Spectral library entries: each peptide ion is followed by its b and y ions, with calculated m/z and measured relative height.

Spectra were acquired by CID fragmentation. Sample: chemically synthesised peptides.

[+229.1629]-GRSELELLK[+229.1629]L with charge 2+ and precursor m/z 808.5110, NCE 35
mz: 287.19; abundance: 0.010; assignment: b1
mz: 386.73; abundance: 0.020; assignment: b5^2+
mz: 443.29; abundance: 0.100; assignment: b2
mz: 451.25; abundance: 0.020; assignment: b6^2+
mz: 489.36; abundance: 0.270; assignment: y2
mz: 507.79; abundance: 0.020; assignment: b7^2+
mz: 530.32; abundance: 0.050; assignment: b3
mz: 564.33; abundance: 0.050; assignment: b8^2+
mz: 587.37; abundance: 0.030; assignment: y8^2+
mz: 602.44; abundance: 0.160; assignment: y3
mz: 659.37; abundance: 0.230; assignment: b4
mz: 665.42; abundance: 0.060; assignment: y9^2+
mz: 715.53; abundance: 0.370; assignment: y4
mz: 742.96; abundance: 1.000; assignment: b9^2+
mz: 772.45; abundance: 0.080; assignment: b5
mz: 844.57; abundance: 0.070; assignment: y5
mz: 901.49; abundance: 0.360; assignment: b6
mz: 957.65; abundance: 0.270; assignment: y6
mz: 1014.58; abundance: 0.110; assignment: b7
mz: 1086.70; abundance: 0.070; assignment: y7
mz: 1127.66; abundance: 0.220; assignment: b8
mz: 1173.73; abundance: 0.180; assignment: y8
mz: 1329.83; abundance: 0.010; assignment: y9

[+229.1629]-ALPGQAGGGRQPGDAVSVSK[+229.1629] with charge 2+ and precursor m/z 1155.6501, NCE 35
mz: 376.28; abundance: 0.030; assignment: y1
mz: 414.29; abundance: 0.060; assignment: b2
mz: 463.31; abundance: 0.080; assignment: y2
mz: 562.38; abundance: 0.030; assignment: y3
mz: 568.37; abundance: 0.010; assignment: b4
mz: 649.41; abundance: 0.100; assignment: y4
mz: 696.42; abundance: 0.030; assignment: b5
mz: 715.40; abundance: 0.010; assignment: y12^2+
mz: 746.40; abundance: 0.140; assignment: b14^2+
mz: 748.48; abundance: 0.020; assignment: y5
mz: 767.46; abundance: 0.020; assignment: b6
mz: 781.92; abundance: 0.020; assignment: b15^2+
mz: 819.51; abundance: 0.720; assignment: y6
mz: 824.48; abundance: 0.010; assignment: b7
mz: 831.45; abundance: 0.010; assignment: b16^2+
mz: 874.97; abundance: 0.030; assignment: b17^2+
mz: 881.50; abundance: 0.020; assignment: b8
mz: 900.48; abundance: 0.040; assignment: y17^2+
mz: 924.50; abundance: 0.040; assignment: b18^2+
mz: 934.54; abundance: 0.020; assignment: y7
mz: 949.01; abundance: 0.260; assignment: y18^2+
mz: 968.02; abundance: 0.040; assignment: b19^2+
mz: 991.56; abundance: 0.010; assignment: y8
mz: 1005.55; abundance: 0.080; assignment: y19^2+
mz: 1088.61; abundance: 0.130; assignment: y9
mz: 1094.63; abundance: 0.080; assignment: b10
mz: 1216.67; abundance: 0.020; assignment: y10
mz: 1222.69; abundance: 0.100; assignment: b11
mz: 1372.77; abundance: 0.020; assignment: y11
mz: 1376.76; abundance: 0.010; assignment: b13
mz: 1429.80; abundance: 0.010; assignment: y12
mz: 1486.82; abundance: 0.020; assignment: y13
mz: 1491.79; abundance: 1.000; assignment: b14
mz: 1543.84; abundance: 0.070; assignment: y14
mz: 1562.82; abundance: 0.020; assignment: b15
mz: 1614.88; abundance: 0.050; assignment: y15
mz: 1661.89; abundance: 0.080; assignment: b16
mz: 1748.92; abundance: 0.030; assignment: b17
mz: 1799.96; abundance: 0.010; assignment: y17
mz: 1847.99; abundance: 0.070; assignment: b18
mz: 1897.01; abundance: 0.210; assignment: y18
mz: 1935.02; abundance: 0.040; assignment: b19

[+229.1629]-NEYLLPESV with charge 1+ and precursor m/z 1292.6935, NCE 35
mz: 473.26; abundance: 0.110; assignment: b2
mz: 636.32; abundance: 0.310; assignment: b3
mz: 749.40; abundance: 0.670; assignment: b4
mz: 862.49; abundance: 1.000; assignment: b5
mz: 959.54; abundance: 0.010; assignment: b6
mz: 1088.58; abundance: 0.130; assignment: b7
mz: 1175.61; abundance: 0.080; assignment: b8

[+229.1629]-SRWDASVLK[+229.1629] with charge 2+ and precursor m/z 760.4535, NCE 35
mz: 317.20; abundance: 0.030; assignment: b1
mz: 376.28; abundance: 0.500; assignment: y1
mz: 431.27; abundance: 0.130; assignment: y6^2+
mz: 473.30; abundance: 0.150; assignment: b2
mz: 489.36; abundance: 0.250; assignment: y2
mz: 516.28; abundance: 0.060; assignment: b7^2+
mz: 572.82; abundance: 0.020; assignment: b8^2+
mz: 588.43; abundance: 0.080; assignment: y3
mz: 602.36; abundance: 0.030; assignment: y8^2+
mz: 659.38; abundance: 0.080; assignment: b3
mz: 675.46; abundance: 0.160; assignment: y4
mz: 774.41; abundance: 1.000; assignment: b4
mz: 845.45; abundance: 0.050; assignment: b5
mz: 861.52; abundance: 0.090; assignment: y6
mz: 932.48; abundance: 0.050; assignment: b6
mz: 1031.55; abundance: 0.150; assignment: b7
mz: 1047.60; abundance: 0.170; assignment: y7
mz: 1144.63; abundance: 0.310; assignment: b8

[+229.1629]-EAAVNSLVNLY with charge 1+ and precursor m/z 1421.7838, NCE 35
mz: 430.25; abundance: 0.040; assignment: b2
mz: 501.29; abundance: 0.120; assignment: b3
mz: 600.36; abundance: 0.180; assignment: b4
mz: 714.40; abundance: 0.180; assignment: b5
mz: 801.43; abundance: 0.260; assignment: b6
mz: 914.51; abundance: 0.430; assignment: b7
mz: 1013.58; abundance: 0.740; assignment: b8
mz: 1127.63; abundance: 0.650; assignment: b9
mz: 1240.71; abundance: 1.000; assignment: b10

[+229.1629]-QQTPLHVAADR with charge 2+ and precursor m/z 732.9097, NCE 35
mz: 290.15; abundance: 0.035; assignment: y2
mz: 358.23; abundance: 0.386; assignment: b1
mz: 361.18; abundance: 0.053; assignment: y3
mz: 432.22; abundance: 0.158; assignment: y4
mz: 439.75; abundance: 0.035; assignment: y8^2+
mz: 467.77; abundance: 0.526; assignment: b6^2+
mz: 486.29; abundance: 0.351; assignment: b2
mz: 490.27; abundance: 0.158; assignment: y9^2+
mz: 517.30; abundance: 0.404; assignment: b7^2+
mz: 531.29; abundance: 0.158; assignment: y5
mz: 552.82; abundance: 0.386; assignment: b8^2+
mz: 554.30; abundance: 0.088; assignment: y10^2+
mz: 587.34; abundance: 0.579; assignment: b3
mz: 588.34; abundance: 0.351; assignment: b9^2+
mz: 645.85; abundance: 0.438; assignment: b10^2+
mz: 668.35; abundance: 0.263; assignment: y6
mz: 684.39; abundance: 0.053; assignment: b4
mz: 781.43; abundance: 0.018; assignment: y7
mz: 797.47; abundance: 0.368; assignment: b5
mz: 878.48; abundance: 0.807; assignment: y8
mz: 934.53; abundance: 0.263; assignment: b6
mz: 979.53; abundance: 0.263; assignment: y9
mz: 1033.60; abundance: 0.228; assignment: b7
mz: 1104.64; abundance: 0.105; assignment: b8
mz: 1107.59; abundance: 0.386; assignment: y10
mz: 1175.67; abundance: 0.035; assignment: b9
mz: 1290.70; abundance: 1.000; assignment: b10

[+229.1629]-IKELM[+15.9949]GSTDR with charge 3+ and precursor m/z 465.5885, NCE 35
mz: 175.12; abundance: 0.101; assignment: y1
mz: 236.18; abundance: 0.056; assignment: b2^2+
mz: 290.15; abundance: 0.034; assignment: y2
mz: 300.70; abundance: 0.191; assignment: b3^2+
mz: 341.64; abundance: 0.303; assignment: y6^2+
mz: 343.25; abundance: 0.393; assignment: b1
mz: 357.24; abundance: 0.360; assignment: b4^2+
mz: 391.19; abundance: 0.112; assignment: y3
mz: 398.19; abundance: 0.652; assignment: y7^2+
mz: 430.76; abundance: 0.540; assignment: b5^2+
mz: 459.27; abundance: 0.865; assignment: b6^2+
mz: 471.35; abundance: 0.281; assignment: b2
mz: 478.23; abundance: 0.124; assignment: y4
mz: 502.79; abundance: 0.034; assignment: b7^2+
mz: 526.76; abundance: 0.022; assignment: y9^2+
mz: 535.25; abundance: 1.000; assignment: y5
mz: 553.31; abundance: 0.045; assignment: b8^2+
mz: 600.39; abundance: 0.787; assignment: b3
mz: 610.82; abundance: 0.157; assignment: b9^2+
mz: 682.28; abundance: 0.888; assignment: y6
mz: 713.48; abundance: 0.157; assignment: b4
mz: 795.37; abundance: 0.034; assignment: y7